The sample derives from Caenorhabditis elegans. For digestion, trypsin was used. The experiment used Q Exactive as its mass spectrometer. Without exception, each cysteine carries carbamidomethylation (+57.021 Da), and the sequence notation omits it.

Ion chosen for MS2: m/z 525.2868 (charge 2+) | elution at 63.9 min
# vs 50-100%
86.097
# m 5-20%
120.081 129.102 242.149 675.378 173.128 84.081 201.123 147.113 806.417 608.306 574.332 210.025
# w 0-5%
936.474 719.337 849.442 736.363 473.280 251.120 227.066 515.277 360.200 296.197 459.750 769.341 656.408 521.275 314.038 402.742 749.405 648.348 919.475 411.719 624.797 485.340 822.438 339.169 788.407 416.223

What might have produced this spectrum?
LSLQSSMGVK
Match confidence: 99%

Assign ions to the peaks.
immonium K-NH3 (84.08), immonium L/I (86.10), y1-H2O (129.10), y1 (147.11), a2 (173.13), b2 (201.12), LQ internal (242.15), b3-H2O (296.20), y8-H2O++ (416.22), y5 (521.28), y6 (608.31), y7-NH3 (719.34), y7 (736.36), y8 (849.44), y9 (936.47)

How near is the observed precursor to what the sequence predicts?
m/z (calc) = 525.2866; error = +0.3 ppm.

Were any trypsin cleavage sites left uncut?
It has none.